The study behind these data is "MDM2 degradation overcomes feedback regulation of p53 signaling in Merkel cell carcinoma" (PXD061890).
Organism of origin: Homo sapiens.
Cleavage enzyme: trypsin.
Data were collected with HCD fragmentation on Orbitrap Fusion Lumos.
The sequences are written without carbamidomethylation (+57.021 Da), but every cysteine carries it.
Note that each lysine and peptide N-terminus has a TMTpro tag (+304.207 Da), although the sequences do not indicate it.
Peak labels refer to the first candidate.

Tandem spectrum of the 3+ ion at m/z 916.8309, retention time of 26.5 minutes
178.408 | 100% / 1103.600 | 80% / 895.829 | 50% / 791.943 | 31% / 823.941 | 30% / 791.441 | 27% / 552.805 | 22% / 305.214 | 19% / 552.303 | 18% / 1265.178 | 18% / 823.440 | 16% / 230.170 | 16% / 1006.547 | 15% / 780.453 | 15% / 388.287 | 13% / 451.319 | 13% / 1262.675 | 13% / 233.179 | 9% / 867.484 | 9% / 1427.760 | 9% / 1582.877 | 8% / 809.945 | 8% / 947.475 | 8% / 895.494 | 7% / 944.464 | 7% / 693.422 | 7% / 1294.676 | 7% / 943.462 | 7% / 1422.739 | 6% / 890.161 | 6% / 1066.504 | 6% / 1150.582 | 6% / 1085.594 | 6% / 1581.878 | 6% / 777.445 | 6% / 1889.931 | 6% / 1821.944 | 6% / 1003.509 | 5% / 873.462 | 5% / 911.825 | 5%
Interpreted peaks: 305.214 cleaved tag; 451.319 y1; 552.303 y7++; 552.805 y7++ isotope; 693.422 y3; 780.453 y4; 823.440 b9++; 823.941 b9++ isotope; 873.462 b6-CH4SO; 895.494 prec-CH4SO+++; 1006.547 y6; 1066.504 b7; 1085.594 y7-H2O; 1103.600 y7; 1581.878 b9-CH4SO; 1582.877 b9-CH4SO isotope
Best candidate: M[+15.9949]EGGIEEFKPPESNQK - probable
Calculated monoisotopic mass: 2747.4622 Da; Mass error: +3.2 ppm; Intensity explained: 42%; Bond coverage: 6 of 15; From protein: REST corepressor 3 (RCOR3, Q9P2K3); Residues: 270-285; Organism: Homo sapiens; Measured neutral mass: 2747.471 Da